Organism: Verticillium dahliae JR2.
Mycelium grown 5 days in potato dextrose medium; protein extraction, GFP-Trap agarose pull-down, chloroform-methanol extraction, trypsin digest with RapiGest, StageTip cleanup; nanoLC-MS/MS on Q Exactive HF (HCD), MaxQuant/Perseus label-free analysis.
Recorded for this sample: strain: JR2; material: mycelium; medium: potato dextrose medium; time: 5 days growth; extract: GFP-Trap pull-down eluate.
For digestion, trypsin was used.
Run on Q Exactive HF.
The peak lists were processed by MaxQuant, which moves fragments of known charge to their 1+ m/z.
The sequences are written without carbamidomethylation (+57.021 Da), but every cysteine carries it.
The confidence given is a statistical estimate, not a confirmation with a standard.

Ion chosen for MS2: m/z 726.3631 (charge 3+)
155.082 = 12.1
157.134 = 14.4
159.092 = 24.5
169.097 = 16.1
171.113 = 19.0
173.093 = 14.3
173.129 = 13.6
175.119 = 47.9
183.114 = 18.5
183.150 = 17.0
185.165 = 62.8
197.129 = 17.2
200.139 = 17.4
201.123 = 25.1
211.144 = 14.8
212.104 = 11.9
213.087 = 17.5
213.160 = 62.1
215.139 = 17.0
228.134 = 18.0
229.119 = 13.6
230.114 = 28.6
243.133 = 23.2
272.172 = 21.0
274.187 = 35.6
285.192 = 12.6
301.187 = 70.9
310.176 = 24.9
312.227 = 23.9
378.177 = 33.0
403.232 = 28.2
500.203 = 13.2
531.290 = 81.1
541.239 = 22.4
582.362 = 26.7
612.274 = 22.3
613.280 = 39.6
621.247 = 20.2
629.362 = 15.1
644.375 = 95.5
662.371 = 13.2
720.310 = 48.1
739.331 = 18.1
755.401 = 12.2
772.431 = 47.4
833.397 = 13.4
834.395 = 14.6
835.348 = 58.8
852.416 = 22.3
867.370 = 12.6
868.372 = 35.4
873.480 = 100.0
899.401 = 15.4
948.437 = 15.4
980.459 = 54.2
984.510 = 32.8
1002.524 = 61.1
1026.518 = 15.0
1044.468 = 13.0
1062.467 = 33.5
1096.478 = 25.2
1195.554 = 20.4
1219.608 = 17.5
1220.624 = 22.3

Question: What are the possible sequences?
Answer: APTESYADIGGLETQIQEVR 0.99

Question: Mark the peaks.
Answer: {"y7": 873.480, "y5": 644.375, "y4": 531.290, "y8": 1002.524, "b8": 835.348, "y1": 175.119, "y6": 772.431, "y2": 274.187, "b11": 1062.467, "y8-H2O": 984.510, "y3": 403.232, "internal-IGG": 228.134, "b2": 169.097, "b9": 948.437, "b11-H2O": 1044.468, "y6-NH3": 755.401}

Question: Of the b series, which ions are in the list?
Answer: b2, b8, b9 and b11.

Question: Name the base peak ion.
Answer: At m/z 873.480 the ion is y7, which denotes the last 7 residues (TQIQEVR), charge 1+.